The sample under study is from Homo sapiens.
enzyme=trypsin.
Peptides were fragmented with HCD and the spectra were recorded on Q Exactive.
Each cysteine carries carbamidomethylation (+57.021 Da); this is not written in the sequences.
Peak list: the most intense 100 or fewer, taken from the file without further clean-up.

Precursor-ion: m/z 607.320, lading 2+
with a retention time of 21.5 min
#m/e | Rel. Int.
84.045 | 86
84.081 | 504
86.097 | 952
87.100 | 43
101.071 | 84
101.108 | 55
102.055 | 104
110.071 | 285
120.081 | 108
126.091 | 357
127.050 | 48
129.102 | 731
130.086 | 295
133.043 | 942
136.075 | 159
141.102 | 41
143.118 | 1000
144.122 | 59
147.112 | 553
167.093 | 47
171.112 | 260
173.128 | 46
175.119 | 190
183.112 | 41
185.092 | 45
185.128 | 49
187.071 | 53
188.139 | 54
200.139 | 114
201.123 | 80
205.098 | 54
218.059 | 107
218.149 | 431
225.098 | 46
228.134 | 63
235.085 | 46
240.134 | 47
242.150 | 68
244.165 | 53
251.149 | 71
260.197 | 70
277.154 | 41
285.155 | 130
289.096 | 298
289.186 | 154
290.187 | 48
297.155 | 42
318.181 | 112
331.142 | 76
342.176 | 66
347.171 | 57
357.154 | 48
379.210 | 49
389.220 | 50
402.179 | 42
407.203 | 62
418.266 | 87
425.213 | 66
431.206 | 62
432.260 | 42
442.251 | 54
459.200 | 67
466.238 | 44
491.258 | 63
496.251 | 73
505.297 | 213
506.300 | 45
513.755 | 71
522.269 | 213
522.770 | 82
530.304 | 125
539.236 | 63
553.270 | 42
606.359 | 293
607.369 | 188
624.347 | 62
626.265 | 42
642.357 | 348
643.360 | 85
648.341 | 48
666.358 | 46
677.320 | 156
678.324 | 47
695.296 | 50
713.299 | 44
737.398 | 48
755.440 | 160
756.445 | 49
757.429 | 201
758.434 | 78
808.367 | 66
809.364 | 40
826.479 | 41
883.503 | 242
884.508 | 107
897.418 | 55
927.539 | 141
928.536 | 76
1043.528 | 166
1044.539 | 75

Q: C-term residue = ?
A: Lysine, symbol K.

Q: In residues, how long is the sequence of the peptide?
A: Peptide length = 12 residues.

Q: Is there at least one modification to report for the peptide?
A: No, none.

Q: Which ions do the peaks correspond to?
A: 147.112: y1, 218.149: y2, 418.266: y4, 505.297: y5, 642.357: y6, 755.440: y7, 826.479: y8, 883.503: y9, 442.251: y9²⁺, 1043.528: y10, 522.269: y10²⁺, 171.112: b2, 331.142: b3, 459.200: b5, 129.102: y1-H2O, 130.086: y1-NH3, 200.139: y2-H2O, 201.123: y2-NH3, 624.347: y6-H2O, 513.755: y10-NH3²⁺, 143.118: a2, 431.206: a5, 185.128: AI internal, 218.059: CG internal, 225.098: HS internal, 242.150: GAI internal, 251.149: IH internal, 289.096: CGA internal, 379.210: GAIH internal, 402.179: LCGA internal, 425.213: IHSS internal, 84.081: imm(K-NH3), 86.097: imm(L/I), 101.108: imm(K), 110.071: imm(H), 133.043: imm(C(cam)), 87.100: imm(L/I) isotope, 144.122: a2 isotope, 506.300: y5 isotope, 522.770: y10²⁺ isotope, 643.360: y6 isotope, 756.445: y7 isotope, 884.508: y9 isotope, 1044.539: y10 isotope

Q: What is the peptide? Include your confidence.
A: GLCGAIHSSIAK (prob. 0.99)

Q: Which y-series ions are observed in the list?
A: y1, y2, y4, y5, y6, y7, y8, y9 and y10.

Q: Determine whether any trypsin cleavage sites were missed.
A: None.